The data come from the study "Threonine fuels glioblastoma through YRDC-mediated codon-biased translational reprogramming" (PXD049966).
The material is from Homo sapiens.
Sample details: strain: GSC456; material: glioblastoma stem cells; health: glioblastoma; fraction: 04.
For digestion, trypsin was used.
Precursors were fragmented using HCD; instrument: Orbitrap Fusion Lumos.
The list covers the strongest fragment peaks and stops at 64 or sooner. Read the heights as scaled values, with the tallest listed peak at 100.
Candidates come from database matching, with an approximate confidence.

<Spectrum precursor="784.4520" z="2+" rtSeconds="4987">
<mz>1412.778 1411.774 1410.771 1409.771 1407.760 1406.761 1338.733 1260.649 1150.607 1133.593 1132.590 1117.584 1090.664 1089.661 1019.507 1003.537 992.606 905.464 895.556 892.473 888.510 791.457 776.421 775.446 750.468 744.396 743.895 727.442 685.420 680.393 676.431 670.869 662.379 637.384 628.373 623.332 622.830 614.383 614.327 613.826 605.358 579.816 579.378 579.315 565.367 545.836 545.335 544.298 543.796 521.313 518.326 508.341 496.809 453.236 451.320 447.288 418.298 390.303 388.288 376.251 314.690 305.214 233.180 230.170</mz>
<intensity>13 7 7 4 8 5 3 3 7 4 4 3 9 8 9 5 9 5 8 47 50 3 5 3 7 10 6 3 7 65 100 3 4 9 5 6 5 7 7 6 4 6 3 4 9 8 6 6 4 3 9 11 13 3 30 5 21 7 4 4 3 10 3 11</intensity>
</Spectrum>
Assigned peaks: 305.214 -> cleaved tag | 390.303 -> a1 | 418.298 -> b1 | 451.320 -> y1 | 565.367 -> b2 | 579.378 -> y2 | 662.379 -> b3-18 | 676.431 -> y3 | 680.393 -> b3 | 775.446 -> prec-18^2 | 791.457 -> y4 | 888.510 -> y5 | 892.473 -> b5 | 1003.537 -> y6 | 1117.584 -> b7 | 1132.590 -> y7-18 | 1133.593 -> y7-18 M+1 | 1150.607 -> y7
Top hit: [+304.2071]-LFDPDPQK[+304.2071]
Posterior probability: 0.99
Backbone bonds with an ion: 7 of 7
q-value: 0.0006
Protein match: Armadillo repeat-containing protein 8 (ARMC8, Q8IUR7)
Another precursor seems to contribute: [+304.2071]-VSHVSTGGGASLELLEGK[+304.2071] [z=3] - 508.341 -> y2 | 628.373 -> b3 | 637.384 -> y3 | 727.442 -> b4 | 750.468 -> y4